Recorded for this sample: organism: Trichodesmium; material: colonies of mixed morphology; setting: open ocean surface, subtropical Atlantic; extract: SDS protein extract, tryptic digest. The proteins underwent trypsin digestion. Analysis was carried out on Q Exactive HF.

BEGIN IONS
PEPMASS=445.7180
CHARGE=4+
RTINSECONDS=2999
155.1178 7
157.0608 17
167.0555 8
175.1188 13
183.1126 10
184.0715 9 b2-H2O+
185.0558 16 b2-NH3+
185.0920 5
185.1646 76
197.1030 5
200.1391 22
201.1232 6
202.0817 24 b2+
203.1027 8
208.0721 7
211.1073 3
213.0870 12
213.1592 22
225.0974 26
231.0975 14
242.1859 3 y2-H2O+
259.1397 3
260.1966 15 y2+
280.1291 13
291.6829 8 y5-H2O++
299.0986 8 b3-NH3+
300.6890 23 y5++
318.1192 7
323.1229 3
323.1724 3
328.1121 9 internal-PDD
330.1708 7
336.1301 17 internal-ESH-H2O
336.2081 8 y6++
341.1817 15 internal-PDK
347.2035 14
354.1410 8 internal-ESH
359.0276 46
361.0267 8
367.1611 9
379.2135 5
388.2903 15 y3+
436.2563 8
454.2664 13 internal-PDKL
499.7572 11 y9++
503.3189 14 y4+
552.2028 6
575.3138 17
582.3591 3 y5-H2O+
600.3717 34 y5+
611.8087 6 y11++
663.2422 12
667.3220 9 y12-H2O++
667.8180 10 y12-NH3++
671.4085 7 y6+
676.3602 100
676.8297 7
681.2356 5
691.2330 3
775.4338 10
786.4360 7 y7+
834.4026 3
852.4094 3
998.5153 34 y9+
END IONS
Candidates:
1) SNNIESHPDDAPDKLK (near certain, 99%)
Mods: none
Elemental formula: C74H118N22O29
Monoisotopic mass: 1778.8435 Da
Precursor mass error: -0.3 ppm
Explained intensity: 37%
Backbone bonds with an ion: 9 of 15
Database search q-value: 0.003
Neutral mass: 1778.843 Da
Peptide ends: one end was not made by the enzyme